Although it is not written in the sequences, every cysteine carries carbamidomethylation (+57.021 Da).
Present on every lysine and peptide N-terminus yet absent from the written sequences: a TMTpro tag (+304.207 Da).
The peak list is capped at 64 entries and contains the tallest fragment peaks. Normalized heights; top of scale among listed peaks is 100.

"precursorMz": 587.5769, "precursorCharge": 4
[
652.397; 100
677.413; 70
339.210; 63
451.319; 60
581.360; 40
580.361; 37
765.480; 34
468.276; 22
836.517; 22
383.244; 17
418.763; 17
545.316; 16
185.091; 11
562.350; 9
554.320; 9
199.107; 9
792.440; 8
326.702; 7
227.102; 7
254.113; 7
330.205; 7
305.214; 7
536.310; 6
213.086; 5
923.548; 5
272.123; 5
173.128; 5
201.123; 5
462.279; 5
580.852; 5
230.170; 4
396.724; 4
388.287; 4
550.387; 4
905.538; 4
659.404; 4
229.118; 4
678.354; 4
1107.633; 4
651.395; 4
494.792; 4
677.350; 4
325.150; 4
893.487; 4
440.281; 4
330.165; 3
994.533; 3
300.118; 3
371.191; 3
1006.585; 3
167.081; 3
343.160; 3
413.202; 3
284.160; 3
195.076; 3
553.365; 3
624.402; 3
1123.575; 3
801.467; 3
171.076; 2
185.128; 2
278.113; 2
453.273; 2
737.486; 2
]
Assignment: YIAIASTTVETTDPEK (0.99)
Modified residues: only the fixed ones; Chemical formula: C92[13C]14H173N19[15N]4O35; Theoretical neutral mass: 2346.2816 Da; Precursor error: -1.3 ppm; Intensity explained: 79%; Cleavages seen: 13 of 15; Measured neutral mass: 2346.278 Da; Residues the ladder does not order: T7-V9
Assignments: 451.319 y(1) | 580.361 y(2) | 677.413 y(3) | 339.210 y(3)++ | 792.440 y(4) | 396.724 y(4)++ | 893.487 y(5) | 994.533 y(6) | 1123.575 y(7) | 468.276 b(1) | 581.360 b(2) | 652.397 b(3) | 765.480 b(4) | 836.517 b(5) | 923.548 b(6) | 562.350 y(2)-H2O | 659.404 y(3)-H2O | 330.205 y(3)-H2O++ | 905.538 b(6)-H2O | 1006.585 b(7)-H2O | 1107.633 b(8)-H2O | 440.281 a(1) | 553.365 a(2) | 624.402 a(3) | 737.486 a(4) | 173.128 TV-CO internal | 185.091 DP-CO internal | 185.128 IA internal | 199.107 PE-CO internal | 201.123 TV internal | 213.086 DP internal | 227.102 PE internal | 229.118 VE internal | 330.165 TVE internal | 305.214 tag ion

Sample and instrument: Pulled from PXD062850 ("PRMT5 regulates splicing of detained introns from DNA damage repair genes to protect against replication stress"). The sample is from Homo sapiens. Experimental condition: material: Merkel cell carcinoma cells. The peptides come from proteins digested with trypsin. Peptides were fragmented with HCD and the spectra were recorded on Orbitrap Eclipse.